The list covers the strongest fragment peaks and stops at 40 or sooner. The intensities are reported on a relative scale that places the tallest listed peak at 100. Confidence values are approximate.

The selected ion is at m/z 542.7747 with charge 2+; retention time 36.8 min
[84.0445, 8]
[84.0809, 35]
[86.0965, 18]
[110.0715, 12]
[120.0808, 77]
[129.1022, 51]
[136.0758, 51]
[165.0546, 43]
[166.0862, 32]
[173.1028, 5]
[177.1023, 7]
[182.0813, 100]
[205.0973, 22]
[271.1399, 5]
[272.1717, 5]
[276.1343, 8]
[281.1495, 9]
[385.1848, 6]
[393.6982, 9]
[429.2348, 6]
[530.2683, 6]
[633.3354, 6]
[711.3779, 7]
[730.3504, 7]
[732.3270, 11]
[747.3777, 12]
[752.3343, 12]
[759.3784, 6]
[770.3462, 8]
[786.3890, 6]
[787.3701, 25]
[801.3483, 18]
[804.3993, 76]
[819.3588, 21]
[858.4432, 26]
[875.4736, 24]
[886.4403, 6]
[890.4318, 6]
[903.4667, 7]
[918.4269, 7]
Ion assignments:
182.0813: y1
281.1495: y2
205.0973: b2
276.1343: b3
633.3354: b6
747.3777: b7
804.3993: b8
903.4667: b9
730.3504: b7-NH3
786.3890: b8-H2O
787.3701: b8-NH3
393.6982: b8-H2O 2+
886.4403: b9-NH3
177.1023: a2
875.4736: a9
271.1399: int(NGV)
84.0445: Imm-Q-NH3
84.0809: Imm-K-NH3
120.0808: Imm-F
136.0758: Imm-Y
Putative IDs:
* FGAKTQNGVY: 99%
Formula: C49H73N13O15
Precursor mass error: -0.1 ppm
Share of listed intensity explained: 62%
Bond coverage: 6 of 9
Protein match: Probable ATP-dependent RNA helicase DDX5 (DDX5, P17844)
Location: 526-535
Precursor neutral mass: 1083.535 Da
Order not fixed by the main ion series: F1-G2, K4-Q6

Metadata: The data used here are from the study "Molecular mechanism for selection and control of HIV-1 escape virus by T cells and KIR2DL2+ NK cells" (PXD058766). The study's record names Homo sapiens and Human immunodeficiency virus 1. The sample: strain: CD4.221-C*12:02; material: B lymphoblastoid cells; treatment: HIV-1 NL4-3 PolV472A infection; genotype: virus Pol V472A mutant; time: 3 days post infection; extract: HLA class I peptides (W6/32 immunoprecipitation); fraction: odd fraction pool. Digestion: none; peptides measured without protease treatment. Instrument of acquisition: Q Exactive HF.